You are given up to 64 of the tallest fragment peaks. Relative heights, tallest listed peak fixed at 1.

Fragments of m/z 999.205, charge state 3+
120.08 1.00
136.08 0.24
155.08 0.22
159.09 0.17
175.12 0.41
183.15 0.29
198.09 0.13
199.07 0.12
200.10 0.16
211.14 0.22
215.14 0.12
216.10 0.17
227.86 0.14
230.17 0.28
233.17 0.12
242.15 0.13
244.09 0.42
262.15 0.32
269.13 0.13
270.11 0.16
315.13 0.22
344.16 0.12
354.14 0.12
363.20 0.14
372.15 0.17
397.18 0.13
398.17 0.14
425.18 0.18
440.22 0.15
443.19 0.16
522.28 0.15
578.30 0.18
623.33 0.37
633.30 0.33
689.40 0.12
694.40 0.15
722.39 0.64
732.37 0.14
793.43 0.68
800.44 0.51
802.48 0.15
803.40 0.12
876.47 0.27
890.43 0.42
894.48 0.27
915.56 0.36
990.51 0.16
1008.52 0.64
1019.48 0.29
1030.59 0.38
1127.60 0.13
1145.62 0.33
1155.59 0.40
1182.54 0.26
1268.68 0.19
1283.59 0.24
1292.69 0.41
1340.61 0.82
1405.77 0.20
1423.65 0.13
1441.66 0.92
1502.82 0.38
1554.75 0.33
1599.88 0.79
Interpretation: [TMT6plex]-YETVATNFLQPPLFDDLINLVSTR
Posterior probability: 99%
Other candidates: n/a
Elemental formula: C135[13C]4H216N31[15N]O41 | Monoisotopic mass: 2994.5905 Da | Explained intensity: 58% | Cleavages seen: 19 of 23 | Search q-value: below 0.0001 | Taxon: Drosophila melanogaster
Assigned peaks:
120.08: immonium F
136.08: immonium Y
175.12: y1
183.15: PL-CO internal
198.09: TN-H2O internal
211.14: PL internal
216.10: TN internal
230.17: tag ion
242.15: LQ internal
363.20: y3
522.28: b2
623.33: b3
689.40: y6
694.40: a4
722.39: b4
793.43: b5
800.44: y14++
802.48: y7
876.47: b6-H2O
894.48: b6
915.56: y8
990.51: b7-H2O
1008.52: b7
1030.59: y9
1127.60: a8
1145.62: y10
1155.59: b8
1268.68: b9
1292.69: y11
1405.77: y12
1502.82: y13
1599.88: y14

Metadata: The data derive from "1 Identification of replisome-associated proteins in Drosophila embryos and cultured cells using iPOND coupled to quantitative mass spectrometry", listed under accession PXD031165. Sample: Drosophila melanogaster. Sample conditions: extract: iPOND streptavidin pull-down of EdU-labelled nascent chromatin; multiplexed conditions: EdU pulse and thymidine chase replicates. Enzyme: trypsin. Spectra were acquired by HCD fragmentation.